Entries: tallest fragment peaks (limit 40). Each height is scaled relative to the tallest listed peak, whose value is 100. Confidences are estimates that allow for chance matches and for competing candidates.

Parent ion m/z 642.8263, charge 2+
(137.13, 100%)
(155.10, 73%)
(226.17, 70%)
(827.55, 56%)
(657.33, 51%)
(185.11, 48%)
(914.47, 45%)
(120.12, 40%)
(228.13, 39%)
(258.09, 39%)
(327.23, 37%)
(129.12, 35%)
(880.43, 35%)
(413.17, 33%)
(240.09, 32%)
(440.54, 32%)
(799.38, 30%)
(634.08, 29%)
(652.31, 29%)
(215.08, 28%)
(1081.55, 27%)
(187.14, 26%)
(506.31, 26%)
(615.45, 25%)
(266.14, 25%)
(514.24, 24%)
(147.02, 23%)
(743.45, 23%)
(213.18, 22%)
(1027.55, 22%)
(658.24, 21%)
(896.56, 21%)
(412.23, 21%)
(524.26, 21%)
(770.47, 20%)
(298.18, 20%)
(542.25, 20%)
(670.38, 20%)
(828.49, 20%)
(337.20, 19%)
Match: EQFHQFLEAK[+8.0142] 99%
Modified residues: a heavy SILAC label on K10; Formula: C53[13C]6H85N13[15N]2O17; Theoretical neutral mass: 1283.6390 Da; Matched intensity: 49%; Observed mass: 1283.638 Da
Explained peaks: 120.12 (immonium F), 137.13 (y1-18), 155.10 (y1), 226.17 (y2), 240.09 (b2-18), 258.09 (b2), 337.20 (y3-18), 514.24 (a4 or y8^2), 524.26 (b4-18), 542.25 (b4), 615.45 (y5), 634.08 (precursor-18^2), 652.31 (b5-18), 670.38 (b5), 743.45 (y6), 799.38 (b6-18), 880.43 (y7), 1027.55 (y8)

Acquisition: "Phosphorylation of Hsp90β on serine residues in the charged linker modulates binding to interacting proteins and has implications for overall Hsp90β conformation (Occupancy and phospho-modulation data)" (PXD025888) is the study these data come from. Sample source (organism): Homo sapiens. Tandem mass spectra were obtained on Orbitrap Fusion. Fragment m/z values are accurate only to about 0.5.